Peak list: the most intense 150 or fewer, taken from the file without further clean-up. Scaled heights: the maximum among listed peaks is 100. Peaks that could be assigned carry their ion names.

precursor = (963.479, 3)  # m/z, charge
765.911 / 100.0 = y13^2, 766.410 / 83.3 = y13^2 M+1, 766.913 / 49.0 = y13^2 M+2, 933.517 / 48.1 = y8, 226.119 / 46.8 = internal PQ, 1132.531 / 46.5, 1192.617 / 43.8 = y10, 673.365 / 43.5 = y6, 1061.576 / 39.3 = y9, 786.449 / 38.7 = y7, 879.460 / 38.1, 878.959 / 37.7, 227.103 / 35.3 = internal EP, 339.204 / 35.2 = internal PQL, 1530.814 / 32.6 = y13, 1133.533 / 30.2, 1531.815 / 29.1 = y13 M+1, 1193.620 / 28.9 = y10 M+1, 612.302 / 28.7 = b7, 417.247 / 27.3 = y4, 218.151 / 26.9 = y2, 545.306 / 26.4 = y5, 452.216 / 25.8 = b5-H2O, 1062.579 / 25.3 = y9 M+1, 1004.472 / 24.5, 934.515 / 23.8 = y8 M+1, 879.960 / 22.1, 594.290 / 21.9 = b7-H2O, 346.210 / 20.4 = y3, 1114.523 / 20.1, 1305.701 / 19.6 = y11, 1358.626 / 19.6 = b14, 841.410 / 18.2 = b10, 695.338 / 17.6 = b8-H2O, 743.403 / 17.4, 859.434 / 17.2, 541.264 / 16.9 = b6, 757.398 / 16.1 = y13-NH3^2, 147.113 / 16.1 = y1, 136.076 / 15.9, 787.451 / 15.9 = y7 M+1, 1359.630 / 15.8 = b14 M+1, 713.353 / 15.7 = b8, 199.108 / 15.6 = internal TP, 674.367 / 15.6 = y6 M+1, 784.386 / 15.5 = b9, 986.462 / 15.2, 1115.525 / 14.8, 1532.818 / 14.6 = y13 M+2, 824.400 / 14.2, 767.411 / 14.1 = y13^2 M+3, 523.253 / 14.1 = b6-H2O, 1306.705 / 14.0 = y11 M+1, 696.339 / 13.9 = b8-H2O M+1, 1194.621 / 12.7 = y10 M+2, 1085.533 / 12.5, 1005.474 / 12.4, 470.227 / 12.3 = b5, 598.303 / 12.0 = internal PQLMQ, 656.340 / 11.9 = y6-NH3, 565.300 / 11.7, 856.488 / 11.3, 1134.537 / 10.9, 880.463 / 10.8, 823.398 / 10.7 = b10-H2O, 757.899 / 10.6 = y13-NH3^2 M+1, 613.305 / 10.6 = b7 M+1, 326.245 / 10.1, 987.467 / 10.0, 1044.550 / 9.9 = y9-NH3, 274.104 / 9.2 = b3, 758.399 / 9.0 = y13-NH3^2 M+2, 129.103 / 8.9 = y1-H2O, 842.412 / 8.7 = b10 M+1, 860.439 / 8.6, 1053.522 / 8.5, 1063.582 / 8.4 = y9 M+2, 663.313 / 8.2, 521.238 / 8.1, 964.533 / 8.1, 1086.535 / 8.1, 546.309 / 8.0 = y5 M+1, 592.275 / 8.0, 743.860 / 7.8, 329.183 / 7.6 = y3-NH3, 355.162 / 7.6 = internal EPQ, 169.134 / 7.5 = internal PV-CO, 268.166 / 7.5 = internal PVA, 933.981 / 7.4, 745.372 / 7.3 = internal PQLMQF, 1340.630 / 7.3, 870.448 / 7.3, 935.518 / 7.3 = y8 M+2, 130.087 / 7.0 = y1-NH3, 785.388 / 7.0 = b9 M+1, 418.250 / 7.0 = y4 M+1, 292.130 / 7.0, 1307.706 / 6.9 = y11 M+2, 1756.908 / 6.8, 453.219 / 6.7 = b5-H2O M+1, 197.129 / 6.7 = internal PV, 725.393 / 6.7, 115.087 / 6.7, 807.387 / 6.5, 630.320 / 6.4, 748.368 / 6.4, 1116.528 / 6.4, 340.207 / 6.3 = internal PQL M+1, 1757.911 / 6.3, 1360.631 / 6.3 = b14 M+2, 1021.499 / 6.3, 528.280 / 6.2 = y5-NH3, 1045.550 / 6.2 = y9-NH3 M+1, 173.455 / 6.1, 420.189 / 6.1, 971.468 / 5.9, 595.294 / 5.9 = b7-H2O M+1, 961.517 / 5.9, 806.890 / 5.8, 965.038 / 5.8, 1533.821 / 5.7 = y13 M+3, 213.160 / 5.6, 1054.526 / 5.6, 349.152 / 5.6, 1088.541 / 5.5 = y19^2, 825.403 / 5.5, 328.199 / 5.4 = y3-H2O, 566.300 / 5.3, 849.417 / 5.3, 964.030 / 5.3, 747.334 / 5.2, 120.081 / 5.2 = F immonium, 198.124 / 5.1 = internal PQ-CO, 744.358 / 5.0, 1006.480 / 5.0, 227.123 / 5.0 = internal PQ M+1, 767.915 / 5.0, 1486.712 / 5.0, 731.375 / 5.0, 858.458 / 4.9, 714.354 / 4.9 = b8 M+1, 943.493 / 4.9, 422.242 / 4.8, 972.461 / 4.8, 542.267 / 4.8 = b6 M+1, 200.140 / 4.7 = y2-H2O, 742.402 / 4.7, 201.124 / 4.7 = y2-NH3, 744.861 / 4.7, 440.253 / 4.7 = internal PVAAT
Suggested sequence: N[Deamidated]GTPVAATAGFQP[Oxidation]EPQLMQFIQQAQAK
Confidence: 99%
Modifications: deamidation on N1 and oxidation on P13 | Chemical formula: C127H198N34O41S | Matched intensity: 68% | Residues whose order the peaks leave open: N1-T3, P4-V5, F11-E14, P15-Q16

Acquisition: Sample details: organism: mouse cecal microbiota; treatment: 100% U-13C glucose labelling; medium: deoxygenated M9 medium with 0.3 g/L sodium thioglycolate; setting: anaerobic incubation. Digestion was done with trypsin. Recorded with HCD fragmentation (instrument: Orbitrap Fusion Lumos).